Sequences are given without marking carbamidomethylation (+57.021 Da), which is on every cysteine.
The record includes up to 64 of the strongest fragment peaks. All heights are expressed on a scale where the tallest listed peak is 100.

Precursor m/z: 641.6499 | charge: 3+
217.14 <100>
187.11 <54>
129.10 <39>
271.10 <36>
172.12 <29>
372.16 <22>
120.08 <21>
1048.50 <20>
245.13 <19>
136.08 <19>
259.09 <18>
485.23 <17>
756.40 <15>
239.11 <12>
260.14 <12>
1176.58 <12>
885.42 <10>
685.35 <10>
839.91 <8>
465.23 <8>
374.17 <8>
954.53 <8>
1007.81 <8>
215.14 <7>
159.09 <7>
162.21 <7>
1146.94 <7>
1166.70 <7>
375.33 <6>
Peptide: MLEEIMKYEASILTHD (0.99)
Elemental formula: C84H135N19O28S2
Monoisotopic mass: 1921.9165 Da
Backbone bonds with an ion: 8 of 15
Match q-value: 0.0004
From protein: Fibrinogen gamma chain (FGG, P02679)
Specificity: one end was not made by the enzyme
Order not fixed by the main ion series: M1-L2, E4-M6, E9-A10, S11-I12, L13-T14, H15-D16
What each peak is: 136.08 [Y immonium], 215.14 [int LT], 217.14 [a2], 239.11 [int TH], 245.13 [b2], 259.09 [int EE], 260.14 [int MK], 271.10 [y2], 374.17 [b3], 485.23 [y4], 685.35 [y6], 839.91 [y14^2], 885.42 [y8], 1048.50 [y9], 1176.58 [y10]

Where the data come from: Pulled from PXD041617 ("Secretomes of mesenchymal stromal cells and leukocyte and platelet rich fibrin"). The sample under study is from Homo sapiens. The study compares the secreted proteome of human bone marrow mesenchymal stromal cells with that of leukocyte- and platelet-rich fibrin, an established growth-factor therapy, in the context of wound healing and regeneration. Conditioned media from three donors per group were analysed by label-free quantitative proteomics, with an additional pooled sample per group. Recorded for this sample: material: L-PRF conditioned medium; extract: conditioned medium, 3 kDa ultrafiltration. The digesting enzyme was trypsin. Mass spectrometer LTQ Orbitrap Elite, fragmentation HCD.